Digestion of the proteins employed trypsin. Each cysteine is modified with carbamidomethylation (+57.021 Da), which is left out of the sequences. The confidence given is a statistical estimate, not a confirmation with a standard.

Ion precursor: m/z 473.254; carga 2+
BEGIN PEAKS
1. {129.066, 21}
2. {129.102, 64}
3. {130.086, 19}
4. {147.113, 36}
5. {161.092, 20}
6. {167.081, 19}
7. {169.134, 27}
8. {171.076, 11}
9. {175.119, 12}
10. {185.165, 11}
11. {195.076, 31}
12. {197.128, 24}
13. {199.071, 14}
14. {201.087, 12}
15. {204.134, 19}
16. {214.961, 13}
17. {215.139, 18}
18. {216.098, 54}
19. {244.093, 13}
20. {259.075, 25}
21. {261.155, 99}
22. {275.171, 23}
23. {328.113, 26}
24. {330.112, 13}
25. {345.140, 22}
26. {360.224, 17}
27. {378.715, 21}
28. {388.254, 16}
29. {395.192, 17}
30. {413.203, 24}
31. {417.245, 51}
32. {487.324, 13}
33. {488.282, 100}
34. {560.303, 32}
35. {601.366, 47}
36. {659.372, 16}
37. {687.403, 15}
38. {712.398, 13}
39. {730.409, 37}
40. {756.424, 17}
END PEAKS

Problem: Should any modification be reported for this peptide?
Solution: Nope.

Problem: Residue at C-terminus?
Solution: Lysine [K].

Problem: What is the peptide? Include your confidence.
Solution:
1) TNELAGVGGK (confidence 99%)

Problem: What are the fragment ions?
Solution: 147.11 y(1), 204.13 y(2), 261.16 y(3), 360.22 y(4), 417.25 y(5), 488.28 y(6), 601.37 y(7), 730.41 y(8), 216.10 b(2), 345.14 b(3), 129.10 y(1)-H2O, 130.09 y(1)-NH3, 712.40 y(8)-H2O, 199.07 b(2)-NH3, 328.11 b(3)-NH3, 129.07 int AG, 244.09 int NE

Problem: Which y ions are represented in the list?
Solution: y1, y2, y3, y4, y5, y6, y7 and y8.

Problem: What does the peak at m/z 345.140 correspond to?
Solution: The peak at m/z 345.140 is assigned to b(3), which represents the first 3 residues (TNE), charge 1+.